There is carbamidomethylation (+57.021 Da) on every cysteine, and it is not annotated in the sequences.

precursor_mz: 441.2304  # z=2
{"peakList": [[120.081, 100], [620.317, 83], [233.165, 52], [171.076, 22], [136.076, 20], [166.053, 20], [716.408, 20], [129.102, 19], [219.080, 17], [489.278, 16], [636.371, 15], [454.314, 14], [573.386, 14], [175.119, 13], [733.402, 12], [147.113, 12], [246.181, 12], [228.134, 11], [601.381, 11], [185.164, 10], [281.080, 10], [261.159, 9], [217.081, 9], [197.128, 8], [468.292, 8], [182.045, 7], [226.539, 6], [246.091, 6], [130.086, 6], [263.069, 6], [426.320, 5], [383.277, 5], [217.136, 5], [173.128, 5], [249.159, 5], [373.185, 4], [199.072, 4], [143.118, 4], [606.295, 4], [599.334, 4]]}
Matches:
  RLLAFDM[Oxidation] (98%)
Chemical formula: C39H64N10O11S | Calculated mass: 880.4477 Da | Mass error: -1.6 ppm | Intensity explained: 35% | Bond coverage: 4 of 6 | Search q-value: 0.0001 | Protein: Phosphoglycerate dehydrogenase-like oxidoreductase (Ferpe_0341, H9UAD9)
Fragment assignments: [(120.08, "imm F"), (166.05, "y1+"), (716.41, "b6+"), (454.31, "b4+"), (573.39, "a5+"), (601.38, "b5+"), (281.08, "y2+"), (217.08, "y2-CH4SO+"), (263.07, "y2-H2O+"), (426.32, "a4+"), (383.28, "b3+")]

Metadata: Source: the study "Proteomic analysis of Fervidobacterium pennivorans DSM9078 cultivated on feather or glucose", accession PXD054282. Source species: Fervidobacterium pennivorans DSM 9078. Experimental condition: strain: DSM 9078; genome: CP003260. The peptides come from proteins digested with trypsin. Instrument used: Orbitrap Exploris 480.